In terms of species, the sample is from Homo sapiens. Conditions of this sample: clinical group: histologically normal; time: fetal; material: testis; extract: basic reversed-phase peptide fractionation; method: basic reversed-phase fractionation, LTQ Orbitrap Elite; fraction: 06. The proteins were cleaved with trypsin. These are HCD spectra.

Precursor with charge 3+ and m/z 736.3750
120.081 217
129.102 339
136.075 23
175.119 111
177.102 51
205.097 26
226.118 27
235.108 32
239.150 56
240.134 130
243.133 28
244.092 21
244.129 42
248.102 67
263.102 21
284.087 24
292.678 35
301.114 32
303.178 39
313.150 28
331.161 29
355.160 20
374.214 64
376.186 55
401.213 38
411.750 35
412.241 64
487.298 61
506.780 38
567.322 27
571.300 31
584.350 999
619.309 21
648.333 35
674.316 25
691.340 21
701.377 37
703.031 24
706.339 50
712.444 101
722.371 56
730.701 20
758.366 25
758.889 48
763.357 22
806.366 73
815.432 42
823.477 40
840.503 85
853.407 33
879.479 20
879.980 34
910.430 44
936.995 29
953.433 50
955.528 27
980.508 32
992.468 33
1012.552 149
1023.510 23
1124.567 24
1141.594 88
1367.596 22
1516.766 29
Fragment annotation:
120.081  imm(F)
175.119  y1+
235.108  int. FS
243.133  int. LE
244.092  int. DQ
244.129  int. DK
248.102  b2+
263.102  int. DF
292.678  y5++
301.114  int. GDQ
303.178  y2+
313.150  int. SDK-H2O
331.161  int. SDK
374.214  y3+
376.186  int. LDF
412.241  y7-NH3++
487.298  y4+
506.780  y9++
567.322  y5-NH3+
571.300  y10++
584.350  y5+
674.316  b6-NH3+
691.340  b6+
701.377  y12++
703.031  y18+++
712.444  y6+
730.701  precursor-NH3+++
758.889  y13++
806.366  b7+
815.432  y14++
823.477  y7-NH3+
840.503  y7+
879.479  y15++
879.980  y15++ iso1
936.995  y16++
953.433  b8+
955.528  y8+
980.508  y17++
1012.552  y9+
1124.567  y10-NH3+
1141.594  y10+
1516.766  y13+
Likeliest peptide: (carb)-GFSDKLDFLEGDQKPLAQR
Match confidence: 0.99
Molecular formula: C97H151N27O32
Monoisotopic mass: 2206.1018 Da
Share of listed intensity explained: 73%
Cleavages seen: 18 of 18
Species: Homo sapiens